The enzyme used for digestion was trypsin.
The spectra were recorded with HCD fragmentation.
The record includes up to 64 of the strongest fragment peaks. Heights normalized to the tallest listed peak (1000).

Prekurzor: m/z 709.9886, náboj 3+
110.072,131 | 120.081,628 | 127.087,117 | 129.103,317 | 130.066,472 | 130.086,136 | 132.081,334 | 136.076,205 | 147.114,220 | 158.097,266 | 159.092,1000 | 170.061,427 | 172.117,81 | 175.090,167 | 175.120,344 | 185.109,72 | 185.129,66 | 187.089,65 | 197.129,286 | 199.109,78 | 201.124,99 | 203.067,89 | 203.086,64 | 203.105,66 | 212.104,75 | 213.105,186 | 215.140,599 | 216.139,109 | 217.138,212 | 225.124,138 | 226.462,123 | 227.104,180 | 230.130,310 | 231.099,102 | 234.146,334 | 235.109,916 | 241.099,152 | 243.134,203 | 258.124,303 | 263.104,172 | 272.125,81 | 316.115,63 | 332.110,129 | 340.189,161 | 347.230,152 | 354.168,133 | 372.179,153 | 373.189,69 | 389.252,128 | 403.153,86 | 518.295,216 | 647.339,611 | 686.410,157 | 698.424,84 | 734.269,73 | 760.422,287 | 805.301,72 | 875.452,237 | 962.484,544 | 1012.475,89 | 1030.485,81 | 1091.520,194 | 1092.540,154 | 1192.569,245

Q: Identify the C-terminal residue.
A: R, that is, arginine.

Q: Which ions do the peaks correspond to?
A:
175.120 y1
389.252 y3
518.295 y4
647.339 y5
760.422 y6
875.452 y7
962.484 y8
1091.520 y9
1192.569 y10
263.104 b2
734.269 b7-18
805.301 b8-18
235.109 a2
316.115 internal DEA
332.110 internal SDE
354.168 internal IEE-18
372.179 internal IEE
120.081 immonium F

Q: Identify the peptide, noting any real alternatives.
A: DFSDEASALTESDIEETLR
Est. probability: 99%

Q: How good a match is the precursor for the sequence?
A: The error is -2.4 ppm, given a calculated m/z of 709.9903.

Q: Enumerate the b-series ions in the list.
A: b2.

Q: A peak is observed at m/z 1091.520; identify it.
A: Peak at m/z 1091.520, assigned y9: the last 9 residues (ESDIEETLR), charge 1+.

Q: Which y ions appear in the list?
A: y1, y3, y4, y5, y6, y7, y8, y9 and y10.